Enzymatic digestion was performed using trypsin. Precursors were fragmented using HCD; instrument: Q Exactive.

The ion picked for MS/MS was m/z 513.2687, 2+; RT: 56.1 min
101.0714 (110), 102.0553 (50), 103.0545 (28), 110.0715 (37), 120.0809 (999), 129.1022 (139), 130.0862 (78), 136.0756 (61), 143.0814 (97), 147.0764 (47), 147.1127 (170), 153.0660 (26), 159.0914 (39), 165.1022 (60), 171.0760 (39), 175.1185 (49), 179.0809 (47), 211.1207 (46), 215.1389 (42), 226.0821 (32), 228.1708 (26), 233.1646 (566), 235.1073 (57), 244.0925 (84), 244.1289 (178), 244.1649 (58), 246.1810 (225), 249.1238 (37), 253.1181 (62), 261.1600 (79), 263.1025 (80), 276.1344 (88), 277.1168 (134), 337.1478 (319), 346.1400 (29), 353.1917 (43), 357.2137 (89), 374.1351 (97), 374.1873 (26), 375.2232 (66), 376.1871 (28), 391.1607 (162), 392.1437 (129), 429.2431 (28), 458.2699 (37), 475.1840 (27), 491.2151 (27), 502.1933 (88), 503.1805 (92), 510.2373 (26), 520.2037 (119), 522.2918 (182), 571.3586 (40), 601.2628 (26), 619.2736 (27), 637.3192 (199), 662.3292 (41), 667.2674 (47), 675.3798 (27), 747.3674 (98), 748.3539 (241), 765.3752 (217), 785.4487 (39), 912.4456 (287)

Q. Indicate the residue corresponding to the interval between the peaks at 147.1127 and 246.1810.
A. A gap of 99.0683 fits valine (V), residue mass 99.0684.

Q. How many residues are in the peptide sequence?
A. Length: 8 residues.

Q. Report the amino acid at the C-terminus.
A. K, that is, lysine.

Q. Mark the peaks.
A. y1 +K 147.1127, y2 +V 246.1810, y3 +E 375.2232, y4 +F 522.2918, y5 +D 637.3192, y6 +Q 765.3752, y7 +F 912.4456, b2 +IF 261.1600, y1-18 129.1022, y1-17 130.0862, y2-18 228.1708, y3-18 357.2137, y6-18 747.3674, y6-17 748.3539, y6-18^2 374.1873, a2 233.1646, internal-DF-28 235.1073, internal-QD 244.0925, internal-FE-28 249.1238, internal-DF 263.1025, internal-FQ 276.1344, internal-FE 277.1168, internal-DFE-18 374.1351, internal-FEV 376.1871, internal-FQD 391.1607, internal-DFE 392.1437, internal-DFEV 491.2151, internal-QDFE 520.2037, imm Q 101.0714, imm E 102.0553, imm F 120.0809

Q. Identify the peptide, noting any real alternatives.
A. IFQDFEVK
Match probability: 99%